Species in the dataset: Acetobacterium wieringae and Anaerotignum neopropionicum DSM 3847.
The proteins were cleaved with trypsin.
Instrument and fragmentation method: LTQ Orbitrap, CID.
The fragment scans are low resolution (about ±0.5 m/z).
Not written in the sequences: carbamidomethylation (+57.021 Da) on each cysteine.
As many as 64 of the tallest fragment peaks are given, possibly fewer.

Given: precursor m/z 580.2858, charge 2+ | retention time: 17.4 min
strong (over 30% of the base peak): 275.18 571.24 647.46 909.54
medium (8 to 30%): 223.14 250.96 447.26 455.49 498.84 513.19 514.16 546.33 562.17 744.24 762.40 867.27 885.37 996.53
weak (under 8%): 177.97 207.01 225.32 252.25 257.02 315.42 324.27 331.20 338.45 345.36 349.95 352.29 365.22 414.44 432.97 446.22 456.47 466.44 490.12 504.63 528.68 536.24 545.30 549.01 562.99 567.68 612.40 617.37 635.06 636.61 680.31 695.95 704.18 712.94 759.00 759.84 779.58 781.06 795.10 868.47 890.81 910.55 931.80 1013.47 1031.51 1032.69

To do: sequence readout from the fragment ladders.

A precursor at m/z 580.2858 with charge 2+ means a neutral mass of 1158.557 Da.

Reading the y ions from the C-terminus, with water plus a proton (19.018) as the start:
y2 275.18: +256.16 = a gap consistent with K/Q + K/Q
y4 447.26: +172.08 = perhaps A + T, or D + G (order unknown)
y5 546.33: +99.07 = V
y6 647.46: +101.13 = T
y7 762.40: +114.94 = D
y8 909.54: +147.14 = F
y9 996.53: +86.99 = S
The last y ion falls 163.03 short of MH+, which corresponds to Y

b-ion series, N-terminus onward, starting at 1.007 (a proton):
b2 250.96: +249.95 = perhaps H + L/I, or S + Y (order unknown)
b4 513.19: +262.23 = perhaps D + F, or D + M(+15.99), or M + M, or V + Y (order unknown)
b ion 885.37: +372.18 = a gap consistent with W + W
b ion 1013.47: +128.10 = K/Q
Going from the last b ion to the whole peptide (MH+ minus water): 128.08 = K/Q

These singly charged ions give only part of the sequence: YSFDTV<gap 172.08>(K/Q)(K/Q).

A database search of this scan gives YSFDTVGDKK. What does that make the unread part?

GD accounts for the 172.08 gap (calc. 172.048).
Peptide mass: 1158.556 Da (calculated).

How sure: confident
Peaks accounted for: 275.18 y2; 447.26 y4; 546.33 y5; 647.46 y6; 324.27 y6++; 762.40 y7; 909.54 y8; 455.49 y8++; 996.53 y9; 498.84 y9++; 250.96 b2; 513.19 b4; 885.37 b8; 1013.47 b9; 867.27 b8-H2O; 223.14 a2; 571.24 precursor-H2O++; 910.55 y8 isotope